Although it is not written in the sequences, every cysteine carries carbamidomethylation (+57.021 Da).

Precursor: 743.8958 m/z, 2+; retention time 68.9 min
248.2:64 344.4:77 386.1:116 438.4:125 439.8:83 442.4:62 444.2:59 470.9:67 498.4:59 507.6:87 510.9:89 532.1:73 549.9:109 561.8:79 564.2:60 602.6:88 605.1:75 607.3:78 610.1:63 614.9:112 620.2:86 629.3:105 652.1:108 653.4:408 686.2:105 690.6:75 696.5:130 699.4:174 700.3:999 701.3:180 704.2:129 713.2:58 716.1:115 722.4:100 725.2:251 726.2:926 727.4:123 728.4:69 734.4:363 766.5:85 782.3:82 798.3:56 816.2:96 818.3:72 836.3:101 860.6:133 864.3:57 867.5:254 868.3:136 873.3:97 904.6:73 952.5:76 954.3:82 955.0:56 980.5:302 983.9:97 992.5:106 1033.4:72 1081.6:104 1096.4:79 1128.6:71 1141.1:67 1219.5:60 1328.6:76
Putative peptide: STGNFLTLSQAVDK(+6.02) (confidence 0.99)
Modifications: a heavy SILAC label on K14 | Elemental formula: C58[13C]6H105N17O23 | Theoretical neutral mass: 1485.7771 Da | Error: -0.0 ppm | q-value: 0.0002 | Protein: Leucine--tRNA ligase, cytoplasmic (Lars1, Q8BMJ2) | Residues: 722-735 | Organism: Mus musculus | Precursor neutral mass: 1485.777 Da
Annotation:
248.2 64 ?
344.4 77 ?
386.1 116 ?
438.4 125 y4
439.8 83 ?
442.4 62 ?
444.2 59 ?
470.9 67 ?
498.4 59 ?
507.6 87 ?
510.9 89 ?
532.1 73 ?
549.9 109 ?
561.8 79 ?
564.2 60 ?
602.6 88 ?
605.1 75 ?
607.3 78 ?
610.1 63 ?
614.9 112 ?
620.2 86 b6
629.3 105 ?
652.1 108 ?
653.4 408 y6
686.2 105 ?
690.6 75 ?
696.5 130 ?
699.4 174 ?
700.3 999 y13²⁺
701.3 180 ?
704.2 129 ?
713.2 58 ?
716.1 115 ?
722.4 100 ?
725.2 251 ?
726.2 926 ?
727.4 123 ?
728.4 69 ?
734.4 363 parent-H2O²⁺
766.5 85 y7
782.3 82 ?
798.3 56 ?
816.2 96 ?
818.3 72 ?
836.3 101 ?
860.6 133 ?
864.3 57 ?
867.5 254 y8
868.3 136 ?
873.3 97 ?
904.6 73 b9-NH3
952.5 76 ?
954.3 82 ?
955.0 56 ?
980.5 302 y9
983.9 97 ?
992.5 106 ?
1033.4 72 ?
1081.6 104 ?
1096.4 79 ?
1128.6 71 ?
1141.1 67 ?
1219.5 60 b12
1328.6 76 ?

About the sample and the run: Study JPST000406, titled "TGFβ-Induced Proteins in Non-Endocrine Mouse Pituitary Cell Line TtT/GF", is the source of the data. The biological source of the sample is Mus musculus. Conditions of this sample: strain: TtT/GF; material: cultured cells; silac mix: vehicle (light) and TGFβ (heavy); fraction: fraction 9. The protease here was trypsin. The instrument in this experiment was LTQ Orbitrap. MS2 resolution: low (0.5 m/z tolerance).